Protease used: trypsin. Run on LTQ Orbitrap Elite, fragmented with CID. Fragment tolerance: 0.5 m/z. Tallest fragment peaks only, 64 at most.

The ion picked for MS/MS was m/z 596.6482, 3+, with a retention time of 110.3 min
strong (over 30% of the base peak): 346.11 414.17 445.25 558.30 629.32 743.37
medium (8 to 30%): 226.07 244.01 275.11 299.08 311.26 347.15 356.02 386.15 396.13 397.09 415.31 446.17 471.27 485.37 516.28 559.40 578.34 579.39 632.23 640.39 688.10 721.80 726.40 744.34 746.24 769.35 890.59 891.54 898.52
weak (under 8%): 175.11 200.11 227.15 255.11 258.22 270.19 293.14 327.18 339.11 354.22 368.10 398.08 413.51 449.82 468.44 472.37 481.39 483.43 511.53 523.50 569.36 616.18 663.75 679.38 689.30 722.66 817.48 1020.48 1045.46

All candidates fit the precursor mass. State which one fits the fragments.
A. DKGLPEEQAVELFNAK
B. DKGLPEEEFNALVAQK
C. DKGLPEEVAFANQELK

Candidate B. Counting the matched b and y ions gives 10 for A, 19 for B and 8 for C.

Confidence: firm, 99%
Fragment annotation: {"275.11": "y2", "346.11": "y3", "445.25": "y4", "558.30": "y5", "629.32": "y6", "743.37": "y7", "890.59": "y8", "688.10": "y12²⁺", "244.01": "b2", "414.17": "b4", "640.39": "b6", "769.35": "b7", "449.82": "b8²⁺", "1045.46": "b9", "721.80": "b13²⁺", "726.40": "y7-NH3", "226.07": "b2-H2O", "396.13": "b4-H2O", "397.09": "b4-NH3", "386.15": "a4", "415.31": "b4 iso1", "446.17": "y4 iso1", "559.40": "y5 iso1", "891.54": "y8 iso1"}